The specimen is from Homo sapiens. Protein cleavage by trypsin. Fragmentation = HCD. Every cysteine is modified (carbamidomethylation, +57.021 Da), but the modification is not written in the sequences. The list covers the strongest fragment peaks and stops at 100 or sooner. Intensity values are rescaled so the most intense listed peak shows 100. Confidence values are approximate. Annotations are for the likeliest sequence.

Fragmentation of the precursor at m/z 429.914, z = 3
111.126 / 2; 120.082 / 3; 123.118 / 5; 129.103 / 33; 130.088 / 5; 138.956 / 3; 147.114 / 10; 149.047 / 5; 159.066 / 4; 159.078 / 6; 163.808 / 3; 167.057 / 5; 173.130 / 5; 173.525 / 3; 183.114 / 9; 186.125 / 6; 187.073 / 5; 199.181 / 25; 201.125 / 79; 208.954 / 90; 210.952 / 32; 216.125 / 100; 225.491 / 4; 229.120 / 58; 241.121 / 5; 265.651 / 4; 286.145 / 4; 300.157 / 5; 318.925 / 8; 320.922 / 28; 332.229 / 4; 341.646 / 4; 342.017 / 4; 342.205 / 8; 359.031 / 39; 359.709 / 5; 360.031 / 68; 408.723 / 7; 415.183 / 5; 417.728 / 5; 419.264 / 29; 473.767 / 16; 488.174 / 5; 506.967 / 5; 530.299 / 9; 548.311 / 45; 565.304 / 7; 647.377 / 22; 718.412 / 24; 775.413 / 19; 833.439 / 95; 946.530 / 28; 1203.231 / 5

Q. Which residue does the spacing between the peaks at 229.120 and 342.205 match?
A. A difference of 113.085 is observed; it matches leucine or isoleucine (L/I), residue mass 113.084.

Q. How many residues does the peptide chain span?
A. Length: 12 residues.

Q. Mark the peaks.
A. y1 +K 147.114 | y3 +GK 332.229 | y4 +S 419.264 | y5 +E 548.311 | y6 +V 647.377 | y7 +A 718.412 | y7++ 359.709 | y8 +N[+0.9840] 833.439 | y9 +I 946.530 | y9++ 473.767 | y10++ +I 530.299 | b2 +ID 229.120 | b3 +I 342.205 | y1-H2O 129.103 | y1-NH3 130.088 | y5-H2O++ 265.651 | a2 201.125 | internal N[+0.9840]A-CO 159.078 | internal GK 186.125 | internal N[+0.9840]A 187.073 | internal IN[+0.9840]A 300.157 | internal N[+0.9840]AVE 415.183

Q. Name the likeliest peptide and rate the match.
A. IDIIN[+0.9840]AVESGKK (confidence 99%)

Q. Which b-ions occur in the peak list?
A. b2 and b3.

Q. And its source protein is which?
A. Tigger transposable element-derived protein 4 (TIGD4, Q8IY51), residues 27 to 38.